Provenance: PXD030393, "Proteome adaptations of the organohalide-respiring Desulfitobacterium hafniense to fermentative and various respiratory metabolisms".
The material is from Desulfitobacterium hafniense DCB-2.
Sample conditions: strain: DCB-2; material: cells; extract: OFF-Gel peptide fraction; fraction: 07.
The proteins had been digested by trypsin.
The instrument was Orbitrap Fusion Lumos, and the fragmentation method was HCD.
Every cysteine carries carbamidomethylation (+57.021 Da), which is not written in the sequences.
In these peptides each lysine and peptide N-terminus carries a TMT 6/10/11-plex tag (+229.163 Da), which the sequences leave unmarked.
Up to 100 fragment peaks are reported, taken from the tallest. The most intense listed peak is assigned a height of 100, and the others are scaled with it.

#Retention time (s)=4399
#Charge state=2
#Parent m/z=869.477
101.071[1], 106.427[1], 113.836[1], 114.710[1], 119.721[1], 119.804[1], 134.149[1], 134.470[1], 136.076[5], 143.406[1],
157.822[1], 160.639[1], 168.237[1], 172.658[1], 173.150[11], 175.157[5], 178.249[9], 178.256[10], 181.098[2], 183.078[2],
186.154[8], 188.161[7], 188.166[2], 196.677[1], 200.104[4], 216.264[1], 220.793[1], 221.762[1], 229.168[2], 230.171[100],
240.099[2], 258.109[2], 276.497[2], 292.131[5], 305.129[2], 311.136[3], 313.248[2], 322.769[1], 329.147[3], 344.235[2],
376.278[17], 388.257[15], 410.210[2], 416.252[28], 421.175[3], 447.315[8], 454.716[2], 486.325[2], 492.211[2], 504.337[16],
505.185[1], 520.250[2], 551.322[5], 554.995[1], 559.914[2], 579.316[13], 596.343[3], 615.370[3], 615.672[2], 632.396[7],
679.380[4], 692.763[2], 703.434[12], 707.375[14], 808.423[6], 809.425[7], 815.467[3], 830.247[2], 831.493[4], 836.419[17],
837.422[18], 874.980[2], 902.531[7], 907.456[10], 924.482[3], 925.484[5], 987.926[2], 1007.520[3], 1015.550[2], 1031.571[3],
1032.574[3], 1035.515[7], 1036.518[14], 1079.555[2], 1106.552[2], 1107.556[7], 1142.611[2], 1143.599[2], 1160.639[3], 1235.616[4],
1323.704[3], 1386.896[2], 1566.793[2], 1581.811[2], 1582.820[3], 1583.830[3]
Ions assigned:
101.071,immonium Q
136.076,immonium Y
230.171,whole tag
311.136,QEA-18 internal
329.147,QEA internal
376.278,y1
388.257,a1
416.252,b1
421.175,YQE internal
447.315,y2
486.325,y3-18
492.211,YQEA internal
504.337,y3
551.322,a2
579.316,b2
615.370,y4-17
632.396,y4
679.380,a3
703.434,y5
707.375,b3
808.423,a4
831.493,y6
836.419,b4
837.422,b4 isotope
902.531,y7
907.456,b5
1007.520,a6
1031.571,y8
1032.574,y8 isotope
1035.515,b6
1106.552,b7
1142.611,y9-17
Putative peptide: WYQEAQAQGAK (confidence 99%)
Formula: C73[13C]8H122N18[15N]2O22; Theoretical neutral mass: 1736.9252 Da; Intensity explained: 65%; Organism: Desulfitobacterium hafniense; Observed mass: 1736.939 Da